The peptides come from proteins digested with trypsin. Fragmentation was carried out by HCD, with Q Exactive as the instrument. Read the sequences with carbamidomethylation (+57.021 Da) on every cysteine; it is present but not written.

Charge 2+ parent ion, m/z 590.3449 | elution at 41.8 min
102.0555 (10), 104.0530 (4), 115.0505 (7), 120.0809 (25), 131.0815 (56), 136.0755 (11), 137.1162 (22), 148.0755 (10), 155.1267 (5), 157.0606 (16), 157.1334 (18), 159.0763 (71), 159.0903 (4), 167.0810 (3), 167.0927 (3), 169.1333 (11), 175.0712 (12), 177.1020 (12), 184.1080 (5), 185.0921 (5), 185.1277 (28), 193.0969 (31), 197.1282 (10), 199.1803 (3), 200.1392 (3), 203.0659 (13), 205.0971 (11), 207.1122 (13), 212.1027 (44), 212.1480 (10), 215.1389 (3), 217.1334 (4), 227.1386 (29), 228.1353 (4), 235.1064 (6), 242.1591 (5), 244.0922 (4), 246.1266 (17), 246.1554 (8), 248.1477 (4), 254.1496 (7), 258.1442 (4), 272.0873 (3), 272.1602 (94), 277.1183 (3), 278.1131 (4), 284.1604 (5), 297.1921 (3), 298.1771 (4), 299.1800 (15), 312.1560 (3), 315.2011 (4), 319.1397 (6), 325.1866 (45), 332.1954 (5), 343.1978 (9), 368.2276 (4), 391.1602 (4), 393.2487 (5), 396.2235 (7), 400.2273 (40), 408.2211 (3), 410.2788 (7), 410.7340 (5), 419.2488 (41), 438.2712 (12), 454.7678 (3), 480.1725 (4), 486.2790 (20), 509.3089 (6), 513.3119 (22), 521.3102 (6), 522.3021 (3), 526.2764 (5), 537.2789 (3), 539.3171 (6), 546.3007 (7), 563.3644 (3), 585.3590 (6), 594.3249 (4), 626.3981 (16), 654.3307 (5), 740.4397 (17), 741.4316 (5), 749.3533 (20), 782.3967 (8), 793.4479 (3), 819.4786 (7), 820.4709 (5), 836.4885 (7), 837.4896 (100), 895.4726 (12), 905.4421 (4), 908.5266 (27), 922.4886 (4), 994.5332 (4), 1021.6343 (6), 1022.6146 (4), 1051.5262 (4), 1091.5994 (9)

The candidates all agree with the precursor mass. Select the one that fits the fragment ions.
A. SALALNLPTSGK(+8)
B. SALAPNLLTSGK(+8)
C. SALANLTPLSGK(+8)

Answer: B
b and y ion matches: 11 for A, 14 for B and 11 for C.

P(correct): 99%
Annotation:
155.1267	y1
212.1480	y2
299.1800	y3
400.2273	y4
513.3119	y5
626.3981	y6
740.4397	y7
837.4896	y8
419.2488	y8^2+
908.5266	y9
454.7678	y9^2+
159.0763	b2
272.1602	b3
343.1978	b4
137.1162	y1-18
819.4786	y8-18
820.4709	y8-17
410.7340	y8-17^2+
254.1496	b3-18
325.1866	b4-18
131.0815	a2
315.2011	a4
157.1334	internal AL-28
184.1080	internal PN-28
185.1277	internal AL
197.1282	internal LT-18
200.1392	internal NL-28
212.1027	internal PN
215.1389	internal LT
228.1353	internal NL
396.2235	internal LAPN
438.2712	internal PNLL
539.3171	internal PNLLT